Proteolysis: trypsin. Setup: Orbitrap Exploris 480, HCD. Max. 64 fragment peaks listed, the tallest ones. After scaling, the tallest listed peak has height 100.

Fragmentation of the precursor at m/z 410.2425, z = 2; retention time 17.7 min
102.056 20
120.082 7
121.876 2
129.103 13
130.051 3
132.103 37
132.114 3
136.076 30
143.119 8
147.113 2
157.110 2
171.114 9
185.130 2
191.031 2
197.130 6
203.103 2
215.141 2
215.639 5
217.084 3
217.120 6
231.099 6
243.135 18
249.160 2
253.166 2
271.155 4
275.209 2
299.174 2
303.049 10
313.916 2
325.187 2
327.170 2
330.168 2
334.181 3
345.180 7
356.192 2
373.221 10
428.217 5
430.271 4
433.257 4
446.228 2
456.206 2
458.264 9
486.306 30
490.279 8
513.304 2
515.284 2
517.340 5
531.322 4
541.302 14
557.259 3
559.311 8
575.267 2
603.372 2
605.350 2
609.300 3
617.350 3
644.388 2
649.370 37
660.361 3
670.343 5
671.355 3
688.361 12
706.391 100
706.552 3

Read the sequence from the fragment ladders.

The precursor sits at m/z 410.2425 with charge 2+, so the neutral mass is 818.470 Da.

y ions in order from the C-terminus, measured from water plus a proton (19.018):
y2 217.120: +198.102 = tentatively P + T, order unknown
y3 373.221: +156.101 = R
y4 486.306: +113.085 = L/I
y5 649.370: +163.064 = Y
y6 706.391: +57.021 = G
Gap from the last y ion to MH+: 113.09 = L/I

The b ladder begins at 1.007 (a proton) and is read from the N-terminus:
b2 171.114: +170.107 = tentatively A + V, or G + L/I, order unknown
b3 334.181: +163.067 = Y

Result: LGYLR[198.102 Da], incomplete where a mass is shown. Leu and Ile weigh the same, so both are written L.

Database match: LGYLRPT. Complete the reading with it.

The gap of 198.102 is PT, calculated 198.100.
Total: 818.465 Da calculated, 818.470 Da from the precursor.

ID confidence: 95%
Ion assignments:
* 706.391 = y6
* 649.370 = y5
* 136.076 = immonium Y
* 486.306 = y4
* 102.056 = y1-H2O
* 373.221 = y3
* 171.114 = b2
* 490.279 = internal GYLR
* 143.119 = a2
* 217.120 = y2
* 433.257 = internal YLR
* 334.181 = b3
* 325.187 = y5++
* 356.192 = y3-NH3